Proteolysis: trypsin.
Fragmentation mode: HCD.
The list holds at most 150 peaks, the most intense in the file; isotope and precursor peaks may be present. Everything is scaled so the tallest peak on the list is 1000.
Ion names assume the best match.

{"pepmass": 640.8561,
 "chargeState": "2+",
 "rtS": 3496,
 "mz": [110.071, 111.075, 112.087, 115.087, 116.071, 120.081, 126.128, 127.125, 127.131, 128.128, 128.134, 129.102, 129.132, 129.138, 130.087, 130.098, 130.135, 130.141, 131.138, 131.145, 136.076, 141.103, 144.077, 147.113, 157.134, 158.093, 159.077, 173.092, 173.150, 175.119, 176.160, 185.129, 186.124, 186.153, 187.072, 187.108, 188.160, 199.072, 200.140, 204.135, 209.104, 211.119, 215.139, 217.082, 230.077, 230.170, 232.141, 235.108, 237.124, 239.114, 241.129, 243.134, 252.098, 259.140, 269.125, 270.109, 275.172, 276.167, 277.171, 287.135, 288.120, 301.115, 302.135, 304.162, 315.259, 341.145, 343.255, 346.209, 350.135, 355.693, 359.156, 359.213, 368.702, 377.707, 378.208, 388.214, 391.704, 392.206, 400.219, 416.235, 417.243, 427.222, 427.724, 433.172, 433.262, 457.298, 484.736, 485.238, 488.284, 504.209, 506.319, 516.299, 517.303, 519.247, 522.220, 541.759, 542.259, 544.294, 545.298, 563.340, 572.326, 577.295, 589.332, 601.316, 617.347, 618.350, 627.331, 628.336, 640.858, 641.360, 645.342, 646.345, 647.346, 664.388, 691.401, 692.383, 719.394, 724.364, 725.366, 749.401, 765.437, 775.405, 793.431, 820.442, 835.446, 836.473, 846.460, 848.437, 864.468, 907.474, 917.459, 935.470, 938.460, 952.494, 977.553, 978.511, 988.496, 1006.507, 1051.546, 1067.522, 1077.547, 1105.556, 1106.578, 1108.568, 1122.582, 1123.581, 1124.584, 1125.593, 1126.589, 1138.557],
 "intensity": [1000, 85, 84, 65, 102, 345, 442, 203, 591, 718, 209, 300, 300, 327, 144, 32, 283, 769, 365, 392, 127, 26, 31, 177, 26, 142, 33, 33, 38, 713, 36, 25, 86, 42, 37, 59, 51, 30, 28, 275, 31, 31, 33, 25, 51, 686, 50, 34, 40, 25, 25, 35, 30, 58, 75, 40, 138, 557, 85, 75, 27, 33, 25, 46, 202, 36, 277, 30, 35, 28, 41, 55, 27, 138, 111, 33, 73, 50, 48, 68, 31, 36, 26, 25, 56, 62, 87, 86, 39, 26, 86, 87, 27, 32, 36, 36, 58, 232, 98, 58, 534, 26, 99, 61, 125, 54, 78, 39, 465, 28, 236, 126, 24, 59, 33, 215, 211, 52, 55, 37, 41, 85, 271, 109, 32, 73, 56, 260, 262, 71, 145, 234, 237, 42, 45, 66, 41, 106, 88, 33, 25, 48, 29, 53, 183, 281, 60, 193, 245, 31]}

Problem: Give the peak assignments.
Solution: [(175.119, "y1 +R"), (304.162, "y2 +E"), (488.284, "y4 +AI"), (589.332, "y5 +T"), (938.460, "y8 +YGE"), (343.255, "b1 +[+229.1629]-L"), (506.319, "b2 +Y"), (563.340, "b3 +G"), (692.383, "b4 +E"), (793.431, "b5 +T"), (864.468, "b6 +A"), (977.553, "b7 +I"), (158.093, "y1-NH3"), (287.135, "y2-NH3"), (400.219, "y3-NH3"), (846.460, "b6-H2O"), (315.259, "a1"), (664.388, "a4"), (765.437, "a5"), (836.473, "a6"), (640.858, "parent++"), (270.109, "internal GET-H2O"), (288.120, "internal GET"), (302.135, "internal ETA"), (350.135, "internal YGE"), (359.156, "internal GETA"), (112.087, "imm(R-NH3)"), (136.076, "imm(Y)"), (230.170, "whole tag"), (126.128, "tag reporter"), (127.125, "tag reporter"), (127.131, "tag reporter"), (128.128, "tag reporter"), (128.134, "tag reporter"), (129.132, "tag reporter"), (129.138, "tag reporter"), (130.135, "tag reporter"), (130.141, "tag reporter"), (131.138, "tag reporter"), (131.145, "tag reporter"), (641.360, "parent++ iso1")]

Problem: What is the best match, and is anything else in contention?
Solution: [+229.1629]-LYGETAIER, 99%

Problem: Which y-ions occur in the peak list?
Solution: y1, y2, y4, y5 and y8.